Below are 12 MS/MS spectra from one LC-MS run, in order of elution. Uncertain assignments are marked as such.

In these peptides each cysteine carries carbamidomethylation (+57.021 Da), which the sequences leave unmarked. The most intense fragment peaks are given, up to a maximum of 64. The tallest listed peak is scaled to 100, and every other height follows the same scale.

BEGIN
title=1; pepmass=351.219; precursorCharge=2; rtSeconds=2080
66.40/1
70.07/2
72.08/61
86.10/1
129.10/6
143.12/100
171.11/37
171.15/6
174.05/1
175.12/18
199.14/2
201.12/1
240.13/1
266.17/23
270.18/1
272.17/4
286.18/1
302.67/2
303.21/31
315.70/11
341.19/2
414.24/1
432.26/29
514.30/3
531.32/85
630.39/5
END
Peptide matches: unknown
Precursor neutral mass: 700.423 Da

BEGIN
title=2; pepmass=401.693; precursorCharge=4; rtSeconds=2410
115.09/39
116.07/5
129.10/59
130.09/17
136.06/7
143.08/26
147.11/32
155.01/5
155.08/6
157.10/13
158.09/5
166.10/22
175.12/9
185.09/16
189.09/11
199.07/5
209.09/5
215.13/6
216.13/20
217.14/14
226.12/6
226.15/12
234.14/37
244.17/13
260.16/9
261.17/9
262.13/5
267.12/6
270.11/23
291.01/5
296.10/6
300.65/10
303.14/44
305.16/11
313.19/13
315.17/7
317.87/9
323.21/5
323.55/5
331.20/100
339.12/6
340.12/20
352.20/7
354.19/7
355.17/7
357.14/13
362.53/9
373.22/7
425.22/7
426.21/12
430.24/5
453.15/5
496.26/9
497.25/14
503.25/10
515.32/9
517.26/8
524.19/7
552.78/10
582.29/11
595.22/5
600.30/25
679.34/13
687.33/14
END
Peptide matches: {"KPSLS(+79.97)EKKT(+79.97)NPSK": 0.30, "KPS(+79.97)LSEKKT(+79.97)NPSK": 0.30, "KPS(+79.97)LS(+79.97)EKKTNPSK": 0.25}
Precursor neutral mass: 1602.743 Da
Fragment matches, assuming the first:
ion	m/z
y(1)	147.11
y(2)	234.14
y(3)	331.20
y(3) 2+	166.10
b(2)	226.15
b(3)	313.19
b(3) 2+	157.10
y(1)-H2O	129.10
y(1)-NH3	130.09
y(2)-H2O	216.13

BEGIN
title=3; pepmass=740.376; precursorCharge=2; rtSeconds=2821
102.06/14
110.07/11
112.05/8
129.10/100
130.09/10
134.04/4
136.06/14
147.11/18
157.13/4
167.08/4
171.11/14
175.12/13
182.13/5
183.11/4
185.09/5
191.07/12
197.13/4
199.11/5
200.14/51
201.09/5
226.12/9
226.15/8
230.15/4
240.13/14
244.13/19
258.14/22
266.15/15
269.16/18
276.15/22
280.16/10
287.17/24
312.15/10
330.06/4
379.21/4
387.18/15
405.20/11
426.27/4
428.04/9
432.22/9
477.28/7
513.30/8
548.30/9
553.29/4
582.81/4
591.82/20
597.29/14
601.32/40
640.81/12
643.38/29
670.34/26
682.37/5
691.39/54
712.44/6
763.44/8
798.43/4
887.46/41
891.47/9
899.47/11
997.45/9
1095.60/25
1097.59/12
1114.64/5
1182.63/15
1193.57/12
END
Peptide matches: {"AKSPVTKS(+79.97)PVEEK": 0.99}
Precursor neutral mass: 1478.737 Da
Fragment matches:
ion	m/z
y(1)	147.11
y(2)	276.15
y(3)	405.20
y(5)	601.32
y(8)	997.45
y(10)	1193.57
y(10) 2+	597.29
y(11) 2+	640.81
b(2)	200.14
b(3)	287.17
b(7)	712.44
y(1)-H2O	129.10
y(1)-NH3	130.09
y(2)-H2O	258.14
y(3)-H2O	387.18
y(6)-H3PO4	670.34
y(7)-H3PO4	798.43
y(8)-H3PO4	899.47
y(10)-H3PO4	1095.60
y(10)-H3PO4 2+	548.30
y(11)-H3PO4	1182.63
y(11)-H3PO4 2+	591.82
b(2)-H2O	182.13
b(2)-NH3	183.11
b(3)-H2O	269.16
precursor-H3PO4 2+	691.39
int SP-H2O	167.08
int SP	185.09
int PV	197.13
int TK	230.15
int PVTK	426.27
imm. E	102.06

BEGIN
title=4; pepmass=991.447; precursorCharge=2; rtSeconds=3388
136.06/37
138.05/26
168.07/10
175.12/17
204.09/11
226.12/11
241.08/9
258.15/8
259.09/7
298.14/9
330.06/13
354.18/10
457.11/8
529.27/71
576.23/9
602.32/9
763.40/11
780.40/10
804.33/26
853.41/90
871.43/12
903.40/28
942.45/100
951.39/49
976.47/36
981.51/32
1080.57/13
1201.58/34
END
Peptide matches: {"SGSSQELDVKPSAS(+79.97)PQER": 0.80, "SGSSQELDVKPS(+79.97)ASPQER": 0.10}
Precursor neutral mass: 1980.879 Da
Fragment matches, assuming the first:
ion	m/z
y(1)	175.12
y(4)	529.27
y(8)	951.39
b(6)	576.23
b(8)	804.33
b(9)	903.40
y(8)-H3PO4	853.41
y(9)-H3PO4	981.51
y(10)-H3PO4	1080.57
precursor-H3PO4 2+	942.45
int PQ	226.12

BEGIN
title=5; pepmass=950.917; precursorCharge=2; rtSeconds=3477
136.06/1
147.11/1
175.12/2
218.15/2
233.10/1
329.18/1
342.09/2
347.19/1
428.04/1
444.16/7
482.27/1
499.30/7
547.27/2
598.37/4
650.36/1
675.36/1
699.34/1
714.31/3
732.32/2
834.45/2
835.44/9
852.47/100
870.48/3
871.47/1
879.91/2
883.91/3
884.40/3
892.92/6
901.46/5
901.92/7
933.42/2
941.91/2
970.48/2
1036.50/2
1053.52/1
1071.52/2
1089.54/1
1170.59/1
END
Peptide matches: {"EMEDKVTS(+79.97)PEKAEEAK": 0.95}
Precursor neutral mass: 1899.819 Da
Fragment matches:
ion	m/z
y(1)	147.11
y(2)	218.15
y(3)	347.19
y(5)	547.27
y(6)	675.36
y(8)	901.46
b(6)	732.32
y(3)-H2O	329.18
y(9)-H3PO4	970.48
y(10)-H3PO4	1071.52
y(11)-H3PO4	1170.59
b(6)-H2O	714.31
a(2)	233.10
precursor-H3PO4 2+	901.92
precursor-H2O 2+	941.91

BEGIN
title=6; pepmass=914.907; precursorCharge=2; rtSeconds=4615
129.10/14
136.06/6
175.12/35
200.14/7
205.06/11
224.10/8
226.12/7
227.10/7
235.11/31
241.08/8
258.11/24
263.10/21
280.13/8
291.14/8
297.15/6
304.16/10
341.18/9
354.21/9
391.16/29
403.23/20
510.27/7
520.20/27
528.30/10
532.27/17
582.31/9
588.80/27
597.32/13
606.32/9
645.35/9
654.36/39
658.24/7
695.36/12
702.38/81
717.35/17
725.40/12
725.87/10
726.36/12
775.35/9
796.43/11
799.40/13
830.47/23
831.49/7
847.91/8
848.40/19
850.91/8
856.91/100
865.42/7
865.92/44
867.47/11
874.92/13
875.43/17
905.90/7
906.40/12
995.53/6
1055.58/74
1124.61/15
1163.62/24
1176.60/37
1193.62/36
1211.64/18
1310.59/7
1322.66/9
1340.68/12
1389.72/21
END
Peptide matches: {"DFQESS(+79.97)PQKGLEVER": 0.95}
Precursor neutral mass: 1827.799 Da
Fragment matches:
ion	m/z
y(1)	175.12
y(2)	304.16
y(3)	403.23
y(4)	532.27
y(5)	645.35
y(6)	702.38
y(7)	830.47
y(9)	1055.58
y(9) 2+	528.30
b(2)	263.10
b(3)	391.16
b(4)	520.20
y(10)-H3PO4	1124.61
y(11)-H3PO4	1211.64
y(11)-H3PO4 2+	606.32
y(12)-H3PO4	1340.68
y(13)-NH3 2+	775.35
a(2)	235.11
precursor-H3PO4 2+	865.92
precursor-H2O 2+	905.90
precursor-NH3 2+	906.40
int PQ	226.12
int QE	258.11
int PQK	354.21

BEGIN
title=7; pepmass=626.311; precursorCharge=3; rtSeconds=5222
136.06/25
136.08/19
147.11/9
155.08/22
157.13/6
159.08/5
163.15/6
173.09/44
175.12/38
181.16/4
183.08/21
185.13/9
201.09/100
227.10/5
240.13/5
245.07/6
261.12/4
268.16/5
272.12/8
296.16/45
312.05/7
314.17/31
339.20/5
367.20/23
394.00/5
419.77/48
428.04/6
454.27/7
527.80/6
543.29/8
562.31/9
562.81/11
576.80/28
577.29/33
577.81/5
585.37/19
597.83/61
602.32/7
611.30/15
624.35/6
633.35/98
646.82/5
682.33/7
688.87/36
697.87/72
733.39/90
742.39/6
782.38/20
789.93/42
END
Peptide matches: {"EALAEAASES(+79.97)PRPTLVR": 0.80, "EALAEAAS(+79.97)ESPRPTLVR": 0.15}
Precursor neutral mass: 1875.911 Da
Fragment matches, assuming the first:
ion	m/z
y(1)	175.12
y(5)	585.37
y(7) 2+	419.77
y(10) 2+	611.30
y(11) 2+	646.82
y(12) 2+	682.33
y(14) 2+	782.38
b(2)	201.09
b(3)	314.17
y(8)-H3PO4 2+	454.27
y(10)-H3PO4 2+	562.31
y(11)-H3PO4 2+	597.83
y(12)-H3PO4 2+	633.35
y(13)-H3PO4 2+	697.87
y(14)-H3PO4 2+	733.39
y(15)-H3PO4 2+	789.93
b(2)-H2O	183.08
b(3)-H2O	296.16
b(4)-H2O	367.20
a(2)	173.09
int AL-CO	157.13
int AS	159.08
int AL	185.13
int AEA	272.12

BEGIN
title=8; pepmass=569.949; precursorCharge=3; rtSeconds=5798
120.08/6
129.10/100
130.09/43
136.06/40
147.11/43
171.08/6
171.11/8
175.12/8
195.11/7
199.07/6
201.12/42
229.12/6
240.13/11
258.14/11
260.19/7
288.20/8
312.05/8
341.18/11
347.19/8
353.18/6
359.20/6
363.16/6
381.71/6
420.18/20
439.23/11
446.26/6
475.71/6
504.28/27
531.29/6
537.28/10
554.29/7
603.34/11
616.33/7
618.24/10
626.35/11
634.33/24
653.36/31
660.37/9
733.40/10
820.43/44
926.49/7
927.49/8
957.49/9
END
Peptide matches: {"T(+79.97)KENVVHSVTSVAEK": 0.99}
Precursor neutral mass: 1706.825 Da
Fragment matches:
ion	m/z
y(1)	147.11
y(3)	347.19
y(4)	446.26
y(6)	634.33
y(7)	733.40
y(8)	820.43
y(9)	957.49
y(1)-H2O	129.10
y(1)-NH3	130.09
y(2)-H2O	258.14
y(6)-H2O	616.33
y(12)-H2O 2+	626.35
b(3)-H3PO4	341.18
b(5)-H3PO4	554.29
b(6)-H3PO4	653.36
b(8)-H3PO4 2+	439.23
precursor-H3PO4 3+	537.28
int VA	171.11
int VT	201.12

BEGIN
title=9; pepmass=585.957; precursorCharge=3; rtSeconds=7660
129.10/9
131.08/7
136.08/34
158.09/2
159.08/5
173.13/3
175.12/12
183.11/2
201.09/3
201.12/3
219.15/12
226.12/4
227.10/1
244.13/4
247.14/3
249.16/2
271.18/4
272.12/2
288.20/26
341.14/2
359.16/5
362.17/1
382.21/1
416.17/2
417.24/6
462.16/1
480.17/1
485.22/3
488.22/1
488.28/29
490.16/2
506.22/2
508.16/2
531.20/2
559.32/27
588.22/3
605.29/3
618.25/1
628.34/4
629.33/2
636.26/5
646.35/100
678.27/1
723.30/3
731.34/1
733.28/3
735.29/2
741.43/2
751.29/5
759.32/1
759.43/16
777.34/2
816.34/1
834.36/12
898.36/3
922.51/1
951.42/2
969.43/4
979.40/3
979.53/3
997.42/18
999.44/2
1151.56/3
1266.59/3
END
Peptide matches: no reliable match
Precursor neutral mass: 1754.849 Da

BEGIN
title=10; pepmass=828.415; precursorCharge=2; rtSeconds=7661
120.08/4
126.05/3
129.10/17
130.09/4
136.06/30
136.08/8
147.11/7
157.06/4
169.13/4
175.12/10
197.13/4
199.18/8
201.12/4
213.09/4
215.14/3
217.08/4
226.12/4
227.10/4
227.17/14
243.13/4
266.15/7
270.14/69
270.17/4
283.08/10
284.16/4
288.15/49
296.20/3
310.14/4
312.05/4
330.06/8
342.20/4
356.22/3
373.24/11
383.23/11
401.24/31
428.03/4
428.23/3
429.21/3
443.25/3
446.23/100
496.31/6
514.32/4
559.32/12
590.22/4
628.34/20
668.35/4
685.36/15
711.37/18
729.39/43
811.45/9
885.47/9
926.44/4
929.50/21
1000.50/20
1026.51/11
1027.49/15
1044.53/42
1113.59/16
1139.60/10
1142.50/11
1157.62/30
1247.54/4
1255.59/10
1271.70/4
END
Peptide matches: {"SSLLLDTVTS(+79.97)IPSSR": 0.95}
Precursor neutral mass: 1654.815 Da
Fragment matches:
ion	m/z
y(1)	175.12
y(4)	446.23
y(5)	559.32
y(8)	926.44
y(10)	1142.50
y(11)	1255.59
b(3)	288.15
b(4)	401.24
b(5)	514.32
y(4)-H2O	428.23
y(4)-NH3	429.21
y(6)-H3PO4	628.34
y(7)-H3PO4	729.39
y(9)-H3PO4	929.50
y(10)-H3PO4	1044.53
y(11)-H3PO4	1157.62
b(2)-H2O	157.06
b(3)-H2O	270.14
b(4)-H2O	383.23
b(5)-H2O	496.31
b(8)-H2O	811.45
a(4)	373.24
int LL-CO	199.18
int SL	201.12
int DT	217.08
int LL	227.17
int LLD	342.20
int LLDT	443.25

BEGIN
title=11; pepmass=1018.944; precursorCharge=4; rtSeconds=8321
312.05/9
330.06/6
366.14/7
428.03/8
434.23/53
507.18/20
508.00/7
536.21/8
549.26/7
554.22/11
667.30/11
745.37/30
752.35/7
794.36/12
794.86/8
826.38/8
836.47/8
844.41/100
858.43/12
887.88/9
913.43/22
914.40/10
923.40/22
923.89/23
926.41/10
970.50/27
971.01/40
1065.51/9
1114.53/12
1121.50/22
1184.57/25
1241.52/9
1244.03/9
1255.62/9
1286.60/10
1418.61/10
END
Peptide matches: {"EETGHLMQAEDTSHHAAPMSVPEPHAATVS(+79.97)PPTDGTTR": 0.90}
Precursor neutral mass: 4071.747 Da
Fragment matches:
ion	m/z
y(4)	434.23
y(5)	549.26
y(8)	844.41
y(15) 2+	794.36
b(5)	554.22
b(6)	667.30
b(8)	926.41
b(11)	1241.52
b(16) 2+	887.88
b(17) 2+	923.40
y(9)-H3PO4	913.43
y(12)-H3PO4	1184.57
y(13)-H3PO4	1255.62
y(15)-H3PO4 2+	745.37
y(17)-H3PO4 2+	858.43
y(21)-H3PO4 2+	1065.51
b(5)-H2O	536.21
b(17)-H2O 2+	914.40
b(21)-H2O 2+	1121.50

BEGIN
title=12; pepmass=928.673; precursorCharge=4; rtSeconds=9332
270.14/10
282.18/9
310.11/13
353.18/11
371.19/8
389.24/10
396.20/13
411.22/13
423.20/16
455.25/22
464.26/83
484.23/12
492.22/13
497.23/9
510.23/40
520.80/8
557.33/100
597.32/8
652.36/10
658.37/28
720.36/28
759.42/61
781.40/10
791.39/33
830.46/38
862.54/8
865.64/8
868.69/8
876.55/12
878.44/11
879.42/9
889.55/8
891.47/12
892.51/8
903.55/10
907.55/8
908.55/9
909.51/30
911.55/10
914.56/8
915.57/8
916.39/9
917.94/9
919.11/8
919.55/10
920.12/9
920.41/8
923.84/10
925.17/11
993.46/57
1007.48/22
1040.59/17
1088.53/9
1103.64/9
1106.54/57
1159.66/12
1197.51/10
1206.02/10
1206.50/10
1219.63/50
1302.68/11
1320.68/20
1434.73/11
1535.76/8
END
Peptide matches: {"GHDLSPLASDILTNTSGS(+79.97)MDEGDDYLPATTPALEK": 0.45, "GHDLSPLASDILTNTS(+79.97)GSMDEGDDYLPATTPALEK": 0.45}
Precursor neutral mass: 3710.663 Da
Fragment matches, assuming the first:
ion	m/z
y(3)	389.24
y(5)	557.33
y(6)	658.37
y(7)	759.42
y(8)	830.46
y(9) 2+	464.26
y(10)	1040.59
y(10) 2+	520.80
b(3)	310.11
b(4)	423.20
b(5)	510.23
b(7)	720.36
b(8)	791.39
b(8) 2+	396.20
b(9)	878.44
b(10)	993.46
b(10) 2+	497.23
b(11)	1106.54
b(12)	1219.63
b(13)	1320.68
b(14)	1434.73
b(15)	1535.76
y(9)-H2O	909.51
y(9)-H2O 2+	455.25
b(5)-H2O	492.22
b(11)-H2O	1088.53
b(13)-H2O	1302.68
b(24)-H3PO4 2+	1206.02
int PAT	270.14
int PLA	282.18
int PATT	371.19
int PALE	411.22
int PLASD	484.23
int PLASDI	597.32

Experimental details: Organisms in this study: Macaca mulatta and Rattus norvegicus. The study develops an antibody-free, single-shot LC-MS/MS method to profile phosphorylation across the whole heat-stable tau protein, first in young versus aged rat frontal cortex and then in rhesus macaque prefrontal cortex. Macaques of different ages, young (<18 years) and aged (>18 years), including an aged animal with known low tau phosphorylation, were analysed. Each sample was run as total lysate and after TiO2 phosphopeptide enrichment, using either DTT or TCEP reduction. Experimental condition: material: dorsolateral prefrontal cortex; time: 15.5 years of age; age group: young; extract: heat-stable fraction, TiO2 phosphopeptide enrichment. Cleavage enzyme: trypsin. Mass spectrometer used: Q Exactive.